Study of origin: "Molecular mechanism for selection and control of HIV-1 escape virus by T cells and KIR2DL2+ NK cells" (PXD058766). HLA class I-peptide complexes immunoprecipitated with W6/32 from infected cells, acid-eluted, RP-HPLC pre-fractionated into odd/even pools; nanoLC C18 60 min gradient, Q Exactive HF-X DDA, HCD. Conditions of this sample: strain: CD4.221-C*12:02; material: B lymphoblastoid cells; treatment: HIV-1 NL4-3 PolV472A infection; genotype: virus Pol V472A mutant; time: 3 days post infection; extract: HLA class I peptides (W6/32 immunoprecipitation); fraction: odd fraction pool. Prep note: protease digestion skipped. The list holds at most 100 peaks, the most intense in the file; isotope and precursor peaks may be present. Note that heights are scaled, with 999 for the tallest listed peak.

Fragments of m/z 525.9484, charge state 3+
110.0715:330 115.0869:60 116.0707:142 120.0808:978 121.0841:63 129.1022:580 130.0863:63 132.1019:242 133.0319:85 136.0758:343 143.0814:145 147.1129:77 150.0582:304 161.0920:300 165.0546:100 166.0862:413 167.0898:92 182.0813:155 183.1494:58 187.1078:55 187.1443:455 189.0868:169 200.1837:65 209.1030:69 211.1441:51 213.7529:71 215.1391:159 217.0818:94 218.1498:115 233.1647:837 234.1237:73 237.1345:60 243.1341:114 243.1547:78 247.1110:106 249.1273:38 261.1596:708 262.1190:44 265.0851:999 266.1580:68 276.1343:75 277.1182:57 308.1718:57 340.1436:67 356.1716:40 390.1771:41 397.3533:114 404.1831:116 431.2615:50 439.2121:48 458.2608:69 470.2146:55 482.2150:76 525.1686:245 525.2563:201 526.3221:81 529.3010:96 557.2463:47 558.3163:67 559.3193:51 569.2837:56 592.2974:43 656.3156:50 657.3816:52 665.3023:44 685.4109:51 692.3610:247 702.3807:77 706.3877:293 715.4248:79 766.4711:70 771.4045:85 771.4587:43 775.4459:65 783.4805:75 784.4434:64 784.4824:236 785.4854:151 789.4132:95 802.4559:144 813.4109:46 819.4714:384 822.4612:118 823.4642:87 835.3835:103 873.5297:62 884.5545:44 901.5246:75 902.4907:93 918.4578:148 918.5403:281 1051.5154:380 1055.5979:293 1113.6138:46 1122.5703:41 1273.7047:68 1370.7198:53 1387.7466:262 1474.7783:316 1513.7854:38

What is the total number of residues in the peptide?
14 residues.

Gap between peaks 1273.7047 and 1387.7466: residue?
The observed gap, 114.0419, agrees with the residue mass of asparagine (N), 114.0429.

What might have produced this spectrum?
TSNFAHVIFQNVAK
Estimated confidence: firm, 99%

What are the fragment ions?
- y1 +K, 147.1129
- y2 +A, 218.1498
- y4 +NV, 431.2615
- y6 +FQ, 706.3877
- y7 +I, 819.4714
- y8 +V, 918.5403
- y9 +H, 1055.5979
- y11 +FA, 1273.7047
- y12 +N, 1387.7466
- y13 +S, 1474.7783
- b2 +TS, 189.0868
- y1-H2O, 129.1022
- y1-NH3, 130.0863
- y12-NH3, 1370.7198
- a2, 161.0920
- AHV internal, 308.1718
- FAH internal, 356.1716
- FQN internal, 390.1771
- NFAH internal, 470.2146
- imm H, 110.0715
- imm F, 120.0808
- imm F M+1, 121.0841

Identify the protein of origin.
Tax1-binding protein 1 (TAX1BP1, Q86VP1, Homo sapiens), residues 11 to 24.

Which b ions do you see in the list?
b2.

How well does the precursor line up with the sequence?
Taking 525.9475 as the calculated m/z, the error equals +1.8 ppm.